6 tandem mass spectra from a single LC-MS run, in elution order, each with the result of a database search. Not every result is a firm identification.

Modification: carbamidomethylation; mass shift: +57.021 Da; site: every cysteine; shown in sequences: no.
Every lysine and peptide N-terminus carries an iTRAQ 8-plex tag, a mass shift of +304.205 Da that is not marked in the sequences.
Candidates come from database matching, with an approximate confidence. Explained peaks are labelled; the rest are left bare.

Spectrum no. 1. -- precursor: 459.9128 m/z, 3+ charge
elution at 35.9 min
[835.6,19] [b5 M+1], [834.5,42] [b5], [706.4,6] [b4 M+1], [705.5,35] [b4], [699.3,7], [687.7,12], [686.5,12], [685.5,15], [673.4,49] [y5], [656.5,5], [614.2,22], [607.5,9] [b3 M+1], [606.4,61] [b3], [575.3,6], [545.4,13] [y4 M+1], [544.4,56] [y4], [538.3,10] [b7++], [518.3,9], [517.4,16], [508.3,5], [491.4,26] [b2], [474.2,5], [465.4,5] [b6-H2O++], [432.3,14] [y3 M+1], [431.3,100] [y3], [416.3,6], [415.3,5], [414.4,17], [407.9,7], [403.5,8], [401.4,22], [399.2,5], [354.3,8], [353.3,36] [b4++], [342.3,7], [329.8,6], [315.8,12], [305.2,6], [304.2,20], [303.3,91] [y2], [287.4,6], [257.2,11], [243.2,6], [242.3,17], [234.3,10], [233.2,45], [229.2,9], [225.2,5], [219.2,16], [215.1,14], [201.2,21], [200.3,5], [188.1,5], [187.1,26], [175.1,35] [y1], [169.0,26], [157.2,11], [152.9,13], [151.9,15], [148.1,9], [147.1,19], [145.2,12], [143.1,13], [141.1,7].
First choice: N(+0.98)ADVELQQR - 0.98
Theoretical neutral mass: 1376.7203 Da
Explained intensity: 52%
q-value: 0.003
Neutral mass: 1376.717 Da
Residues the ladder does not order: N1-A2

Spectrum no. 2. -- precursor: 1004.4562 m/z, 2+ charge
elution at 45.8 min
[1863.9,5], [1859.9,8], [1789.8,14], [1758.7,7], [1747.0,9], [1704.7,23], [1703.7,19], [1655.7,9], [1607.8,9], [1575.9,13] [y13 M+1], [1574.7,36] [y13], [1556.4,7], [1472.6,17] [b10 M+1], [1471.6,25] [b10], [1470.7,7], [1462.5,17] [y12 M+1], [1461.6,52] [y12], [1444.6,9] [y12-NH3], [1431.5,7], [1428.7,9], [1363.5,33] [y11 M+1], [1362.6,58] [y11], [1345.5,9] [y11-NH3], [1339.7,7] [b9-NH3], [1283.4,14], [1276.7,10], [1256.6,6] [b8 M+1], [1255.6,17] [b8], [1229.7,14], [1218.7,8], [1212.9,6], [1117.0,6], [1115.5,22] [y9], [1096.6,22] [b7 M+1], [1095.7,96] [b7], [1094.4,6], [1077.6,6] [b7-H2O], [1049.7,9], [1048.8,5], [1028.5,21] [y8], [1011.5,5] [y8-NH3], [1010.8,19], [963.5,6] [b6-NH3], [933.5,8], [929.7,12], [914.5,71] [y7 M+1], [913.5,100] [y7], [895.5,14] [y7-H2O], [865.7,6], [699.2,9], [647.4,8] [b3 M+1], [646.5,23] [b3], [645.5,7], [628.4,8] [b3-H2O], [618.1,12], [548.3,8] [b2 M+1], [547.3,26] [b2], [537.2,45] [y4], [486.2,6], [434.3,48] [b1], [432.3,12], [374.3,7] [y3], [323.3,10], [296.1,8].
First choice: ELVSCSN(+0.98)CTDYQAR - 0.99
Theoretical neutral mass: 2006.8980 Da
Explained intensity: 72%
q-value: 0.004
Neutral mass: 2006.898 Da
Residues the ladder does not order: S4-C5, T9-D10, Q12-R14

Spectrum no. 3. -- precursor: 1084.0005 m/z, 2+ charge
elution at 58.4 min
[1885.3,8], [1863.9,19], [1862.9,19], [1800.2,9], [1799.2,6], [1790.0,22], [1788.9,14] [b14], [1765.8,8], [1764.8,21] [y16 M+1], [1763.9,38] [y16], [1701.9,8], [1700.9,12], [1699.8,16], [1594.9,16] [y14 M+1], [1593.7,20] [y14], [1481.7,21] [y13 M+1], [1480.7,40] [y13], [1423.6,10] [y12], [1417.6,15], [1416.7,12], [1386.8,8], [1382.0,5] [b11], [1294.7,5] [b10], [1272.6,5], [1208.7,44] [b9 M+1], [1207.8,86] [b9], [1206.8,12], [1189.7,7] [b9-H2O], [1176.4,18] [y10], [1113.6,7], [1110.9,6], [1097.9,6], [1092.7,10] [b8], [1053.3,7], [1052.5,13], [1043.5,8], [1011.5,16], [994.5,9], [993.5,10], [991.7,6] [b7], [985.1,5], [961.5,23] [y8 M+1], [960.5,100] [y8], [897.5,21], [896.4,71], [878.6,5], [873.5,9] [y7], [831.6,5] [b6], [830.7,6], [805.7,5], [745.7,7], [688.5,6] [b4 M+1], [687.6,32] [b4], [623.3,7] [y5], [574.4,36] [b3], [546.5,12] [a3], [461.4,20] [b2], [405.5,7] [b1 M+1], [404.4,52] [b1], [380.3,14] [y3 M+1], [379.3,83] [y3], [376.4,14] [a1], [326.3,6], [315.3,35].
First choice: VGLIGSCTN(+0.98)SSYEDM(+15.99)GR - 0.99
Theoretical neutral mass: 2165.9876 Da
Explained intensity: 65%
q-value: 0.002
Neutral mass: 2165.986 Da
Residues the ladder does not order: E13-D14, M15-R17

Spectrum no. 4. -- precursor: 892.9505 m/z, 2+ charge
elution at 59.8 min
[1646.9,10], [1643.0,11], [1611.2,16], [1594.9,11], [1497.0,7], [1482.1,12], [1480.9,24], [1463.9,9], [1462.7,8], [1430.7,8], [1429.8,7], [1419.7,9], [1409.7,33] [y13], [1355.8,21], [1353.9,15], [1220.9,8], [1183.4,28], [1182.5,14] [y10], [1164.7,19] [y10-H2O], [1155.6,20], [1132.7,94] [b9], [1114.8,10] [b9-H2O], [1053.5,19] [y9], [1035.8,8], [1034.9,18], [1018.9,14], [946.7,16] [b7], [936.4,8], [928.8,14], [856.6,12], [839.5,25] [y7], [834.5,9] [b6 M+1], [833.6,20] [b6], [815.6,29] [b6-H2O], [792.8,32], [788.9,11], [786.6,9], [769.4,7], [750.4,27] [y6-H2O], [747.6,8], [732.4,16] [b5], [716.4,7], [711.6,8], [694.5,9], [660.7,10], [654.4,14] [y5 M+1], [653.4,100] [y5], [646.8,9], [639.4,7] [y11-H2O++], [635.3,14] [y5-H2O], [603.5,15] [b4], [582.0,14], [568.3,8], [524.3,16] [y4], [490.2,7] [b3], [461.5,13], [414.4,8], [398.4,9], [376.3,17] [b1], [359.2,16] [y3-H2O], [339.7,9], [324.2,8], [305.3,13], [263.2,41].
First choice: AGGIETIAN(+0.98)EFSDR - 0.98
Theoretical neutral mass: 1783.8895 Da
Explained intensity: 50%
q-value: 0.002
Neutral mass: 1783.886 Da
Residues the ladder does not order: A8-N9, F11-R14

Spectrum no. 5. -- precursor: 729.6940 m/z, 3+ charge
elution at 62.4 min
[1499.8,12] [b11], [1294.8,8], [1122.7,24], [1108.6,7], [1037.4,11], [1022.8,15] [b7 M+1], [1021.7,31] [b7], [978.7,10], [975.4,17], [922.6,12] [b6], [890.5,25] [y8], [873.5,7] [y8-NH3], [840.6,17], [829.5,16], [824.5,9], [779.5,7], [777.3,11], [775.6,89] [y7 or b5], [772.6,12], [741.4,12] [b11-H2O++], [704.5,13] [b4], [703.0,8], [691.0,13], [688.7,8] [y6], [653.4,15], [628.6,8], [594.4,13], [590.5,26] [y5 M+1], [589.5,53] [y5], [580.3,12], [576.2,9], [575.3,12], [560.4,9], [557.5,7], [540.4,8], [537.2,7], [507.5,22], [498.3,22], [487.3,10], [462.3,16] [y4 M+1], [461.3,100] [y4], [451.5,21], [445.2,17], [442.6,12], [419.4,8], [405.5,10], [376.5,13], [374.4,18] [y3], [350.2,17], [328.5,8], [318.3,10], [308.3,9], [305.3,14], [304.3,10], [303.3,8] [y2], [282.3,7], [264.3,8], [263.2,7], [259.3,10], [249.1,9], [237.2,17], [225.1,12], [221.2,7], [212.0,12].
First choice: N(+0.98)GVQAM(+15.99)VEFDSVQSAQR - 0.90; or NGVQ(+0.98)AM(+15.99)VEFDSVQSAQR - 0.10
Theoretical neutral mass: 2186.0581 Da
Explained intensity: 44%
Neutral mass: 2186.060 Da
Residues the ladder does not order: N1-Q4, A5-M6, E8-F9, D10-S11, Q16-R17

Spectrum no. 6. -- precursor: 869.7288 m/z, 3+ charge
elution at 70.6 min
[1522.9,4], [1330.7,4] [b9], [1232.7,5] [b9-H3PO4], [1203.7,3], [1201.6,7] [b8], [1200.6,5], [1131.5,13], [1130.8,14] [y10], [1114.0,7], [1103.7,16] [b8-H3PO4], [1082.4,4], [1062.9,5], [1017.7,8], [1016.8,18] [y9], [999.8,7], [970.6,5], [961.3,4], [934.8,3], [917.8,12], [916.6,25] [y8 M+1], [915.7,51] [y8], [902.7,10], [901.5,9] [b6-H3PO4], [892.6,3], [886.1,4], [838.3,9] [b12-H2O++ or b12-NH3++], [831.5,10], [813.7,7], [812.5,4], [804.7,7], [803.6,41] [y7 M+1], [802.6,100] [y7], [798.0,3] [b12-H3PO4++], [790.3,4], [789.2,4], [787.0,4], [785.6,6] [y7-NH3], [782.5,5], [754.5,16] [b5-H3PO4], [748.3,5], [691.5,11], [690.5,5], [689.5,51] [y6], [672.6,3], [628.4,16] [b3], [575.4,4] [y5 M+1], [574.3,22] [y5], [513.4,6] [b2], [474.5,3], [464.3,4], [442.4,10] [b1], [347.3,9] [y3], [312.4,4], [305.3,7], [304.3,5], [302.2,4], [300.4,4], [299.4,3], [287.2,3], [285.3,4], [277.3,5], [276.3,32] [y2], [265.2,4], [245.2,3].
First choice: HADGS(+79.97)FSDEM(+15.99)NTILDNLATR - 0.55; or HADGSFS(+79.97)DEM(+15.99)NTILDNLATR - 0.25
Neutral mass: 2606.165 Da

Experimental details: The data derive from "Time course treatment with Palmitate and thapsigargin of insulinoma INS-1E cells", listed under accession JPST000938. The material is from Rattus rattus. Sample details: material: INS-1E insulinoma cells; strain: INS-1E. Protease: trypsin. Tandem mass spectra were obtained on LTQ Orbitrap Velos by means of CID fragmentation. MS2 resolution: low (0.5 m/z tolerance).